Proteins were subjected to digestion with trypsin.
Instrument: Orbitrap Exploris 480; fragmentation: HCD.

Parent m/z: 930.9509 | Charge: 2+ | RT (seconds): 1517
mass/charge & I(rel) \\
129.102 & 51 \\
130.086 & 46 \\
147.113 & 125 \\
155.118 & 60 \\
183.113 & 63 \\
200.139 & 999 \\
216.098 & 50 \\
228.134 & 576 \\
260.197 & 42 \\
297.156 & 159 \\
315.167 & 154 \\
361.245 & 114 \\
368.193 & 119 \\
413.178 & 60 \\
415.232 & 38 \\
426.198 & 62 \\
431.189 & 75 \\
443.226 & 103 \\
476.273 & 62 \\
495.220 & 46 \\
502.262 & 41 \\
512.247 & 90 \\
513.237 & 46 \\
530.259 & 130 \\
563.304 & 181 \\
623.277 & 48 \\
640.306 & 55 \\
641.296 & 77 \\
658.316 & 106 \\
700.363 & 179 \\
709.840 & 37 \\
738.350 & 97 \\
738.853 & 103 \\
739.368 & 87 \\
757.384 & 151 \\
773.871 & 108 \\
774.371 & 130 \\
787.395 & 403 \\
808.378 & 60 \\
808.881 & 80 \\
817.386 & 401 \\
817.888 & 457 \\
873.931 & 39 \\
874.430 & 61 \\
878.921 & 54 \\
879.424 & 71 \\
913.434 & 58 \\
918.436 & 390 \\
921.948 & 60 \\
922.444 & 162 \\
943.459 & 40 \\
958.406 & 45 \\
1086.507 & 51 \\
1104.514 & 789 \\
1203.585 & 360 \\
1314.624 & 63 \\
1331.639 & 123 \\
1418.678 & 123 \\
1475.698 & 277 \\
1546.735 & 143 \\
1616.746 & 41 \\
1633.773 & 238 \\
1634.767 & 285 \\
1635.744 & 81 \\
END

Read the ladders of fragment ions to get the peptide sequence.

Neutral precursor mass: 1859.887 Da, from m/z 930.9509 at charge 2+.

From a start of water plus a proton (19.018), the y ions read from the C-terminal end:
y1 147.113: +128.095 = K
y2 260.197: +113.084 = L/I
y3 361.245: +101.048 = T
y4 476.273: +115.028 = D
y5 563.304: +87.031 = S
y6 700.363: +137.059 = H
y7 787.395: +87.032 = S
y8 918.436: +131.041 = M
y9 1104.514: +186.078 = W
y10 1203.585: +99.071 = V
y11 1331.639: +128.054 = Q
y12 1418.678: +87.039 = S
y13 1475.698: +57.020 = G
y14 1546.735: +71.037 = A
y15 1633.773: +87.038 = S
Last y ion to whole peptide (MH+): 227.12 = a gap, perhaps A + R, or L/I + N, or Q + V

Start at 1.007 (a proton) and follow the b series from the N-terminus:
b2 228.134: +227.127 = a gap, perhaps A + R, or L/I + N, or Q + V
b3 315.167: +87.033 = S
b? 443.226: +128.059 = a gap, perhaps Q, or A + G
b? 530.259: +87.033 = S
b? 658.316: +128.057 = Q
b? 757.384: +99.068 = V
b? 943.459: +186.075 = W

Result: <gap 227.127>SAGSQVWMSHSDTLK, incomplete where a mass is shown. L is written for L/I.

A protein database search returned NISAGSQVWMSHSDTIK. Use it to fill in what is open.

- NI: calculated 227.127, observed 227.127
Whole peptide: calculated 1859.884 Da, measured 1859.887.

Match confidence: near certain, 99%
Peak labels: y1-H2O+ 129.102, y1-NH3+ 130.086, y1+ 147.113, a2+ 200.139, internal SQ 216.098, b2+ 228.134, y2+ 260.197, b3-H2O+ 297.156, b3+ 315.167, y3+ 361.245, b4-H2O+ 368.193, a5+ 415.232, b5-NH3+ 426.198, b5+ 443.226, y4+ 476.273, a6+ 502.262, b6-H2O+ 512.247, b6+ 530.259, y5+ 563.304, b7-H2O+ 640.306, b7-NH3+ 641.296, b7+ 658.316, y6+ 700.363, y12++ 709.840, y13++ 738.350, y13++ 13C 738.853, b8-H2O+ 739.368, b8+ 757.384, y14++ 773.871, y14++ 13C 774.371, y7+ 787.395, y15-H2O++ 808.378, y15-H2O++ 13C 808.881, y15++ 817.386, y15++ 13C 817.888, y16++ 873.931, y16++ 13C 874.430, y8+ 918.436, prec-H2O++ 921.948, prec-NH3++ 922.444, b9+ 943.459, y9-H2O+ 1086.507, y9+ 1104.514, y10+ 1203.585, y11-NH3+ 1314.624, y11+ 1331.639, y12+ 1418.678, y13+ 1475.698, y14+ 1546.735, y15-NH3+ 1616.746, y15+ 1633.773, y15+ 13C 1634.767